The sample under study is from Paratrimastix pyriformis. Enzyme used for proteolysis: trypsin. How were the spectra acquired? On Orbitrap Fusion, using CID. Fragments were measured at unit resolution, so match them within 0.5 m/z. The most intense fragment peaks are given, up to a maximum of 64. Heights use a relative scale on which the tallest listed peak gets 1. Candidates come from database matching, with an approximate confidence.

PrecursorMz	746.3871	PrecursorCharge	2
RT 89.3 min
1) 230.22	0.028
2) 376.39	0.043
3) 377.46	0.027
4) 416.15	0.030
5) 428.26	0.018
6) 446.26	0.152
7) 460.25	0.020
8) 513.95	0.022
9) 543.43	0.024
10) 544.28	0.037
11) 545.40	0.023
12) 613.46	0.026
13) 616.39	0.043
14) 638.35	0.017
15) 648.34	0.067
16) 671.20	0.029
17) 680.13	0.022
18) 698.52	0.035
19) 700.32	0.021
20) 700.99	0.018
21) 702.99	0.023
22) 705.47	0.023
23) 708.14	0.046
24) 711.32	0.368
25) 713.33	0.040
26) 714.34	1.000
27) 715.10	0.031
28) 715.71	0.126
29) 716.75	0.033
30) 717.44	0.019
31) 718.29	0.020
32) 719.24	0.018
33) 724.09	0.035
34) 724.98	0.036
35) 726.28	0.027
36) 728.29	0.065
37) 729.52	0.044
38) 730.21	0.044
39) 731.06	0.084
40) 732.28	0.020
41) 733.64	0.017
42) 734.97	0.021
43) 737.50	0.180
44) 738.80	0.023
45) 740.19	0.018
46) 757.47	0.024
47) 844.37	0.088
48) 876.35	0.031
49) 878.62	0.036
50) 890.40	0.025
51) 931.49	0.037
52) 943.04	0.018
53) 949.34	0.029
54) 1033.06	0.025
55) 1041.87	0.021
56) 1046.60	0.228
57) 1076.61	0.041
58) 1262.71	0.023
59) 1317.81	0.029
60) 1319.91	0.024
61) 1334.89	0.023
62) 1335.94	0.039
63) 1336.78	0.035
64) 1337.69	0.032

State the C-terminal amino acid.
Arginine, symbol R.

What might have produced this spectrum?
(tmt)-WAEVESDGTIR (prob. 0.99)

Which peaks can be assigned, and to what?
1046.60 = b7, 737.50 = p-H2O^2+, 446.26 = y4, 715.71 = b4, 844.37 = b5, 648.34 = y6, 616.39 = b3, 1076.61 = y10, 931.49 = b6, 544.28 = y5-NH3, 716.75 = b4 M+1, 876.35 = y8, 416.15 = b1, 1317.81 = b10, 543.43 = y5-H2O, 428.26 = y4-H2O

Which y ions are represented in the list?
y4, y6, y8 and y10.